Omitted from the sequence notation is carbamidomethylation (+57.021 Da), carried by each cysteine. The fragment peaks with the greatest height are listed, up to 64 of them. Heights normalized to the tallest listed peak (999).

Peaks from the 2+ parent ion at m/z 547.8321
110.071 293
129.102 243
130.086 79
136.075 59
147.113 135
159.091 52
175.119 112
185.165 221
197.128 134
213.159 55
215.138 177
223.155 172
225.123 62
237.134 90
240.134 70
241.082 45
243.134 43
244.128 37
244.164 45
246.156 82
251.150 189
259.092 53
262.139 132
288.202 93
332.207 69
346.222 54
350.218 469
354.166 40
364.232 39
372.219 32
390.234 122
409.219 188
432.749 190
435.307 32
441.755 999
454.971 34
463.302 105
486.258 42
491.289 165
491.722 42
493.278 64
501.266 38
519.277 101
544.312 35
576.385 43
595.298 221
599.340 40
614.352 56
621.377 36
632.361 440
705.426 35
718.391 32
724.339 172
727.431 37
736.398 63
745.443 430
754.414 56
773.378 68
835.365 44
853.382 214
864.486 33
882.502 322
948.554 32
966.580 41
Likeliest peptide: IVHIIEKDK (99%)
Mods: none; Chemical formula: C50H87N13O14; Precursor mass error: +0.1 ppm; Cleavages seen: 8 of 8; Protein match: Proteasome subunit beta type-3 (PSMB3, P49720); Organism: Homo sapiens; Measured neutral mass: 1093.650 Da; Stretches of unproven order: none
Fragment assignments:
y7(2+): 441.755
b3: 350.218
y5: 632.361
y6: 745.443
y7: 882.502
imm(H): 110.071
y1-H2O: 129.102
a2: 185.165
y7-H2O(2+): 432.749
int(HI): 251.150
int(IE-CO): 215.138
int(HI-CO): 223.155
y8(2+): 491.289
y1: 147.113
y2: 262.139
y3: 390.234
b4: 463.302
y4: 519.277
int(VH): 237.134
y1-NH3: 130.086
b3-H2O: 332.207
int(HIIE): 493.278
int(IE-H2O): 225.123
y5-H2O: 614.352
b2: 213.159
b5: 576.385
int(IE): 243.134
int(IEKD): 486.258
int(HII): 364.232
y4-H2O: 501.266
y2-H2O: 244.128
y6-H2O: 727.431
b6: 705.426
y7-H2O: 864.486
y3-H2O: 372.219
b8: 948.554
a4: 435.307

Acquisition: Sample species: Homo sapiens. Precursor fragmentation: HCD.